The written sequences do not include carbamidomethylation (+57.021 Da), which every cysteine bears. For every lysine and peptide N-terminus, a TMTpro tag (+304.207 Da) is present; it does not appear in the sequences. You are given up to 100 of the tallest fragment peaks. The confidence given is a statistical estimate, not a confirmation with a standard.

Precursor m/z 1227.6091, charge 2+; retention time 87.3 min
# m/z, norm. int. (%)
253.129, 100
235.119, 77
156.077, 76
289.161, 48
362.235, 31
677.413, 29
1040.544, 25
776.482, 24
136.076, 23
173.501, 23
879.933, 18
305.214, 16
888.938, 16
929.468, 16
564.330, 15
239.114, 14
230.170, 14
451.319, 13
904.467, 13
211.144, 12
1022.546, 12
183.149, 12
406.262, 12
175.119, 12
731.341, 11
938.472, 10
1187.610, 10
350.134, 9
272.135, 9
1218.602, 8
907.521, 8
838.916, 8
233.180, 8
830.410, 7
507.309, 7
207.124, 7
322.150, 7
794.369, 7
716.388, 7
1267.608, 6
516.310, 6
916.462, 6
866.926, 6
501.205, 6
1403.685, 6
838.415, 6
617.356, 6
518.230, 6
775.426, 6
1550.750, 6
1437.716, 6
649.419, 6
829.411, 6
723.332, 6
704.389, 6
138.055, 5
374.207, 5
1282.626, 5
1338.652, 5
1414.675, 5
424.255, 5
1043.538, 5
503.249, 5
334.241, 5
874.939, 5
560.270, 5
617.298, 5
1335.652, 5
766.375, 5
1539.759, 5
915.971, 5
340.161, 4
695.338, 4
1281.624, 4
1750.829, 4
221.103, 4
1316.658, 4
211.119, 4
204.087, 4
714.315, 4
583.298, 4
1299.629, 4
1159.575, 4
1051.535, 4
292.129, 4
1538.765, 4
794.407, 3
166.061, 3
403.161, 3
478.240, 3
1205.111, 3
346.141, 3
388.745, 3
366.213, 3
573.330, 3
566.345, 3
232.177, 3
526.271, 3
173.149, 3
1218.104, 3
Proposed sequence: GPGTSAEFSEFPLVNVNDNR 99%
PTMs: only the fixed ones | Share of listed intensity explained: 27% | Bond coverage: 16 of 19 | Stretches of unproven order: P2-G3, P12-L13, N17-D18
Marked peaks:
| m/z | ion |
|---|---|
| 289.16 | y2 |
| 362.24 | b1 |
| 1040.54 | y9 |
| 305.21 | intact tag |
| 904.47 | b7 |
| 175.12 | y1 |
| 731.34 | y6 |
| 1187.61 | y10 |
| 272.14 | y2-NH3 |
| 1218.60 | precursor-H2O^2 |
| 830.41 | y7 |
| 1267.61 | b10 |
| 516.31 | b3 |
| 501.21 | y4-NH3 |
| 1403.69 | y12 |
| 617.36 | b4 |
| 518.23 | y4 |
| 775.43 | b6 |
| 1550.75 | y13 |
| 704.39 | b5 |
| 1414.68 | b11 |
| 424.26 | int. PLVN |
| 334.24 | a1 |
| 617.30 | y5 |
| 1750.83 | y15 |
| 1316.66 | y11 |
| 714.32 | y6-NH3 |
| 1299.63 | y11-NH3 |
| 1051.54 | b8 |

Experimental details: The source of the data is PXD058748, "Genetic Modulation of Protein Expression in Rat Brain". Taxon: Rattus norvegicus. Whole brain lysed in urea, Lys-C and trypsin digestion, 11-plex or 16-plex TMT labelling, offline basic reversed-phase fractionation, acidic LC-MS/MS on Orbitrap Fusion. Conditions of this sample: material: whole brain. Proteins were subjected to digestion with trypsin. Fragment spectra were generated by HCD and measured on Orbitrap Fusion.